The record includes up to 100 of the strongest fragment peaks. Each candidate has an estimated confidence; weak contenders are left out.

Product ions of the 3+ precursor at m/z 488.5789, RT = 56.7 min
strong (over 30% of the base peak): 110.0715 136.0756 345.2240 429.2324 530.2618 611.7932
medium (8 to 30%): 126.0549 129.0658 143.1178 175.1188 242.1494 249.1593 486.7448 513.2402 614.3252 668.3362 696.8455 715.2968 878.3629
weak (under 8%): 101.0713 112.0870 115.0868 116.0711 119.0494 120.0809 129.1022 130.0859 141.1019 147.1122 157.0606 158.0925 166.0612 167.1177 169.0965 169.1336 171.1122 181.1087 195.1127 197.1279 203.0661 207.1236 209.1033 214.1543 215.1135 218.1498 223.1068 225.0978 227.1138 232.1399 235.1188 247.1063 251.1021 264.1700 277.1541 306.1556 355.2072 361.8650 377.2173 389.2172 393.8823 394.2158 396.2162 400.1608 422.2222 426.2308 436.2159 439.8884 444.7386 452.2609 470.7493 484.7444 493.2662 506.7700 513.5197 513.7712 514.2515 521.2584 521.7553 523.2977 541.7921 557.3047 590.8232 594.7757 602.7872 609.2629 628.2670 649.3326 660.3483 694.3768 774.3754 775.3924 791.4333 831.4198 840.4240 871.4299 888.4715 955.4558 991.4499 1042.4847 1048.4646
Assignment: AGLYSDSRGPDIGR, probability 99%
Molecular formula: C61H98N20O22
Monoisotopic mass: 1462.7165 Da
Measured neutral mass: 1462.715 Da
Residues the ladder does not order: S7-R8, P10-D11
Ions assigned: 101.0713 [a2] | 112.0870 [imm. R-NH3] | 129.0658 [b2] | 136.0756 [imm. Y] | 143.1178 [int GL-CO] | 158.0925 [y1-NH3] | 171.1122 [int GL] | 175.1188 [y1] | 203.0661 [int SD] | 214.1543 [a3] | 215.1135 [y2-NH3] | 223.1068 [int YS-CO] | 232.1399 [y2] | 242.1494 [b3] | 249.1593 [int LY-CO] | 251.1021 [int YS] | 277.1541 [int LY] | 345.2240 [y3] | 429.2324 [y8++] | 486.7448 [y9++] | 521.2584 [y10-H2O++] | 521.7553 [y10-H2O++ isotope] | 530.2618 [y10++] | 557.3047 [y5] | 602.7872 [y11-H2O++] | 611.7932 [y11++] | 614.3252 [y6] | 668.3362 [y12++] | 696.8455 [y13++] | 840.4240 [y8-NH3] | 955.4558 [y9-NH3] | 1042.4847 [y10-NH3]

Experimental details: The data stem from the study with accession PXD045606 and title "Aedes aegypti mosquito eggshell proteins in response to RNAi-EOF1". Origin (species): Aedes aegypti aegypti. Eggshells enriched by Dounce homogenization and filtration, extracted in 6 M guanidine HCl, ethanol precipitated, run 1 cm into SDS-PAGE gel, in-gel trypsin/LysC digestion, Q Exactive Plus nanoESI LC-MS/MS. Recorded for this sample: material: eggshell from mature ovarian follicles; extract: 6 M guanidine hydrochloride extraction, gel band; time: 4 days after blood meal. The peptides result from digestion with trypsin. Mass spectrometer used: Q Exactive Plus.